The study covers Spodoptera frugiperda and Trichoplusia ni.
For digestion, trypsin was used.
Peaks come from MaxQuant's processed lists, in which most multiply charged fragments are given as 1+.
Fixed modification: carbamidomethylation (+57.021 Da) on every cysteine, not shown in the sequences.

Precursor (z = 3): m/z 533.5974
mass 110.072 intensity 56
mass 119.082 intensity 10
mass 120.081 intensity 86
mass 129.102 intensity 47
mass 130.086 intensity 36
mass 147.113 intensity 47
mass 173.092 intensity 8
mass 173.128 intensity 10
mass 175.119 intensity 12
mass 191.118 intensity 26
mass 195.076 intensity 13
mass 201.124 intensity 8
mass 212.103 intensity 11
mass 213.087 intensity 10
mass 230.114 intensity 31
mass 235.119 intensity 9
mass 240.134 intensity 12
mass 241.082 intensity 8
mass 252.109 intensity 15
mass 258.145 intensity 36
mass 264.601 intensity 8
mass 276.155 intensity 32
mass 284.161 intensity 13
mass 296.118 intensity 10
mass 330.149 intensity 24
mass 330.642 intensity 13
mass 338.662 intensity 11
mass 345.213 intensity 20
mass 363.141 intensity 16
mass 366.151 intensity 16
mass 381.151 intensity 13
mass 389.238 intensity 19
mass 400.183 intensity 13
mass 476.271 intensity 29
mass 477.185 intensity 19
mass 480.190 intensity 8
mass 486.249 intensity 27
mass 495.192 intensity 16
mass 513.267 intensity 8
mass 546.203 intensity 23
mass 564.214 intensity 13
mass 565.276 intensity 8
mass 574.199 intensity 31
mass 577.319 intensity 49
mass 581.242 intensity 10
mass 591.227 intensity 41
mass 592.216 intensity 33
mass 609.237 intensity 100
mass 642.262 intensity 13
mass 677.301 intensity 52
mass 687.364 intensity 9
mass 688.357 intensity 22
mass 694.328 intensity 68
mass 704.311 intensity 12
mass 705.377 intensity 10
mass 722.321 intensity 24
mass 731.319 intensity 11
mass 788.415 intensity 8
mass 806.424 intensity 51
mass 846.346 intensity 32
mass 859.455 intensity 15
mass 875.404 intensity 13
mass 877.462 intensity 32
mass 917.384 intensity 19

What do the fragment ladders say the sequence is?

Charge 3+ and m/z 533.5974 put the neutral mass of the precursor at 1597.770 Da.

y series, reading in from the C-terminus, initial value water plus a proton (19.018):
y1 147.113: +128.095 = K
y2 276.155: +129.042 = E
y3 389.238: +113.083 = L/I
y4 476.271: +87.033 = S
y5 577.319: +101.048 = T
y6 705.377: +128.058 = Q
y7 806.424: +101.047 = T
y8 877.462: +71.038 = A
Remaining mass between the last y ion and MH+: 721.32 = a gap that this step does not resolve

The b series is read from the N-terminus and starts from a proton (1.007):
b(n) 381.151: +380.144 = a gap that this step does not resolve
b(n) 495.192: +114.041 = N
b(n) 609.237: +114.045 = N
b(n) 722.321: +113.084 = L/I

What the steps support is [380.144 Da]NNLATQTSLEK; they leave the rest open. I and L are not distinguished.

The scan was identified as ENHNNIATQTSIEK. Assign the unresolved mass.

ENH accounts for the 380.144 gap (calc. 380.144).
Whole peptide: calculated 1597.770 Da, measured 1597.770.

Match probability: 0.99
Assigned peaks:
147.113: y(1)
276.155: y(2)
389.238: y(3)
476.271: y(4)
577.319: y(5)
705.377: y(6)
806.424: y(7)
877.462: y(8)
381.151: b(3)
495.192: b(4)
609.237: b(5)
722.321: b(6)
129.102: y(1)-H2O
130.086: y(1)-NH3
258.145: y(2)-H2O
687.364: y(6)-H2O
688.357: y(6)-NH3
788.415: y(7)-H2O
859.455: y(8)-H2O
363.141: b(3)-H2O
477.185: b(4)-H2O
591.227: b(5)-H2O
592.216: b(5)-NH3
296.118: b(5)-H2O^2+
704.311: b(6)-H2O
581.242: a(5)
694.328: a(6)
173.092: int. AT
173.128: int. SI-CO
201.124: int. SI
212.103: int. TQ-H2O
230.114: int. TQ
252.109: int. NH
366.151: int. NHN
110.072: imm. H